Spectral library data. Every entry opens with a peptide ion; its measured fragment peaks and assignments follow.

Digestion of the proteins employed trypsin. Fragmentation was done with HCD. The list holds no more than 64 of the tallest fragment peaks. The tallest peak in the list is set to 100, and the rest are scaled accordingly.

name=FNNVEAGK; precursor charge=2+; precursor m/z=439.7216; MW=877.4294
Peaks
70.066 = 12
72.081 = 22 [imm. V]
74.060 = 7
84.045 = 7 [imm. E-H2O]
84.081 = 35 [imm. K-NH3]
86.060 = 5
86.097 = 35
87.056 = 7 [imm. N]
88.039 = 2
101.071 = 8
102.055 = 3 [imm. E]
110.071 = 12
113.071 = 2
120.081 = 100 [imm. F]
129.102 = 17 [y(1)-H2O]
130.086 = 6 [y(1)-NH3]
131.081 = 4
136.076 = 5
141.065 = 3
141.102 = 18
143.117 = 7
147.112 = 10 [y(1)]
149.023 = 3
157.133 = 4
159.076 = 3
159.112 = 3
165.102 = 2
169.097 = 2
173.128 = 6
175.086 = 2
175.119 = 7
185.128 = 3
186.123 = 8 [y(2)-H2O]
195.099 = 2
201.123 = 2
204.134 = 10 [y(2)]
209.077 = 4
209.103 = 4
214.118 = 4 [int. NV]
217.097 = 11
223.093 = 7
229.093 = 4 [int. NN]
230.150 = 2
234.123 = 3 [a(2)]
239.161 = 6
245.091 = 7 [b(2)-NH3]
246.155 = 2
253.103 = 2
258.144 = 2 [y(3)-NH3]
262.118 = 10 [b(2)]
275.171 = 13 [y(3)]
309.202 = 5
386.203 = 6 [y(4)-H2O]
404.212 = 9 [y(4)]
408.721 = 4
413.180 = 3
414.194 = 2 [int. NVEA]
503.280 = 4 [y(5)]
617.324 = 8 [y(6)]
636.348 = 3
693.365 = 10
714.338 = 2 [y(7)-NH3]
715.339 = 2
731.365 = 8 [y(7)]
Reliability: near certain, 99%